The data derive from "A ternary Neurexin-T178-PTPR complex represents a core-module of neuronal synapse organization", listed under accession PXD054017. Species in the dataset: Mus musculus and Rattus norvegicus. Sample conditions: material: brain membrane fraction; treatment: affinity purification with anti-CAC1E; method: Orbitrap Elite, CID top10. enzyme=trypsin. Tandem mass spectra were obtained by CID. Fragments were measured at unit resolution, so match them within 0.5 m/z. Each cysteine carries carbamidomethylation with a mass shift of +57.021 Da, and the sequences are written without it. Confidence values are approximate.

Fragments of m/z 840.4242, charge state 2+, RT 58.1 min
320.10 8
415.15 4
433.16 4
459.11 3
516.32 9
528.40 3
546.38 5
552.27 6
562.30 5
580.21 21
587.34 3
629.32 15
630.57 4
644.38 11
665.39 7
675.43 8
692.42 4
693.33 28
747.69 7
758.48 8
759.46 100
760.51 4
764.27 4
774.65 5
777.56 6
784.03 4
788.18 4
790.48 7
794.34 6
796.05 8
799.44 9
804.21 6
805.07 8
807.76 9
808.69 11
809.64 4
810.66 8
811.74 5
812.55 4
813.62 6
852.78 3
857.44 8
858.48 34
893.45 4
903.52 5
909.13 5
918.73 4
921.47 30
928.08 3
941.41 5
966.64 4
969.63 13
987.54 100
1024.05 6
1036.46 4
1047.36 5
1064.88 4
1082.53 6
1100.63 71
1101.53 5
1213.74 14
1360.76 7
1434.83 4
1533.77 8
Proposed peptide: M(ox)GDFLIEVN(deam)GQNVVK [99%]
PTMs: oxidation on M1 and deamidation on N9 | Formula: C73H118N18O25S | Monoisotopic mass: 1678.8236 Da | Share of listed intensity explained: 67% | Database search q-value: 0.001 | Neutral mass: 1678.834 Da | Order not shown by the fragments: M1-D3, Q11-V14
Assignments:
| m/z | ion |
|---|---|
| 587.34 | y5 |
| 644.38 | y6 |
| 759.46 | y7 |
| 858.48 | y8 |
| 987.54 | y9 |
| 1100.63 | y10 |
| 1213.74 | y11 |
| 1360.76 | y12 |
| 320.10 | b3 |
| 580.21 | b5 |
| 693.33 | b6 |
| 921.47 | b8 |
| 1036.46 | b9 |
| 1533.77 | b14 |
| 1082.53 | y10-H2O |
| 562.30 | b5-H2O |
| 675.43 | b6-H2O |
| 903.52 | b8-H2O |
| 552.27 | a5 |
| 665.39 | a6 |
| 893.45 | a8 |
| 760.51 | y7 isotope |
| 1101.53 | y10 isotope |